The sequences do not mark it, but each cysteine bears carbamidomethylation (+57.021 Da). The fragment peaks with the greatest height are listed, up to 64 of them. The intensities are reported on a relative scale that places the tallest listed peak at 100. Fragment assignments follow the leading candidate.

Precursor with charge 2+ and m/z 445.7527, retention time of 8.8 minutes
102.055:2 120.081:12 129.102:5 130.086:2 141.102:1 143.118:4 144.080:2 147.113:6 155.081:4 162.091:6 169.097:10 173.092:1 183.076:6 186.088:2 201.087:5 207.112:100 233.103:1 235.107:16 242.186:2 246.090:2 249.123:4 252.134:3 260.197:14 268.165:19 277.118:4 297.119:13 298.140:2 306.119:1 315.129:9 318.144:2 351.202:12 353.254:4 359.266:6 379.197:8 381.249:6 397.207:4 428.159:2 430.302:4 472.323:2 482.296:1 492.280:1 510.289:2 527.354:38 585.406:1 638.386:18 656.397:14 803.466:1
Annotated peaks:
102.055	E immonium
120.081	F immonium
129.102	y1-H2O
130.086	y1-NH3
141.102	internal PA-CO
147.113	y1
169.097	internal PA
207.112	a2
235.107	b2
242.186	y2-H2O
249.123	internal FE-CO
260.197	y2
268.165	internal PAV
277.118	internal FE
298.140	internal EPA
359.266	y3
381.249	internal PAVL
397.207	internal EPAV
430.302	y4
527.354	y5
638.386	y6-H2O
656.397	y6
803.466	y7
Likeliest peptide: SFEPAVLK
Estimated confidence: 99%
Not ruled out: none close
Mods: none
Elemental formula: C42H67N9O12
Theoretical neutral mass: 889.4909 Da
Precursor mass error: -0.1 ppm
Intensity explained: 76%
Neutral mass: 889.491 Da
Residues whose order the peaks leave open: none

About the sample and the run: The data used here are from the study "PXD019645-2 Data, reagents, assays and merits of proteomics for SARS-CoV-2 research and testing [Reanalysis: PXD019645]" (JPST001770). Protease used: trypsin. Spectra were acquired on Orbitrap Fusion Lumos.